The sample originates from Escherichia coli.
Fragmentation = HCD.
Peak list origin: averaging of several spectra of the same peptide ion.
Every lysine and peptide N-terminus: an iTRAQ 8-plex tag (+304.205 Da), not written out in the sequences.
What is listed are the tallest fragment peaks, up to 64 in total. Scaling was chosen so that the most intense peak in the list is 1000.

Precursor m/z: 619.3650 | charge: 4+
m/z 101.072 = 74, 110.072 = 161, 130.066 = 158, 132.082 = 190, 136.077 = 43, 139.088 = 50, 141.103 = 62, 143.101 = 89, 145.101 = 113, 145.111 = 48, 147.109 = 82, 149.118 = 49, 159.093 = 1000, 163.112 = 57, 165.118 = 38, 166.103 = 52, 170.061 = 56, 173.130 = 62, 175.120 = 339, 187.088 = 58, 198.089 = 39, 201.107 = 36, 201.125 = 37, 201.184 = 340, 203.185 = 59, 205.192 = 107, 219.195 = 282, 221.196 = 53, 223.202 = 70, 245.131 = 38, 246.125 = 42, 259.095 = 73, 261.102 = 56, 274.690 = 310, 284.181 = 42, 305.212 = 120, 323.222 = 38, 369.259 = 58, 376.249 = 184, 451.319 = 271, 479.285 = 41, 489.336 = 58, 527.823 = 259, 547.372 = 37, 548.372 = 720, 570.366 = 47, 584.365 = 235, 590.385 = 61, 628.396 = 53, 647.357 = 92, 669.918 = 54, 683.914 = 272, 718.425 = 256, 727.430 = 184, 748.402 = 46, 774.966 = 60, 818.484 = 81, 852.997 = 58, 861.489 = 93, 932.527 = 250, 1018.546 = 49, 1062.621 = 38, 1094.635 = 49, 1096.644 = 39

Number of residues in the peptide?
It contains 14 residues.

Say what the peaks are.
imm W = 159.093 | y2 = 548.372 | y2++ = 274.690 | b7++ = 683.914 | y1 = 451.319 | b4++ = 527.823 | b8-H2O++ = 718.425 | b5++ = 584.365 | b8++ = 727.430 | cleaved tag = 305.212 | b10-H2O++ = 818.484 | imm Q = 101.072 | int(SL-CO) = 173.130 | b9-H2O++ = 774.966 | b1++ = 369.259 | int(SL) = 201.125

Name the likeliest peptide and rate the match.
KTSELAQSLSSWPK
Confidence: 99%
Other candidates: none in contention

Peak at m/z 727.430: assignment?
The identity of the m/z 727.430 peak is b8++: the first 8 residues (KTSELAQS), charge 2+.

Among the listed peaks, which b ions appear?
b1, b4, b5, b7 and b8.

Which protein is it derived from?
Hydrogenase-1 large chain (hyaB, P0ACD8), residues 144 to 157.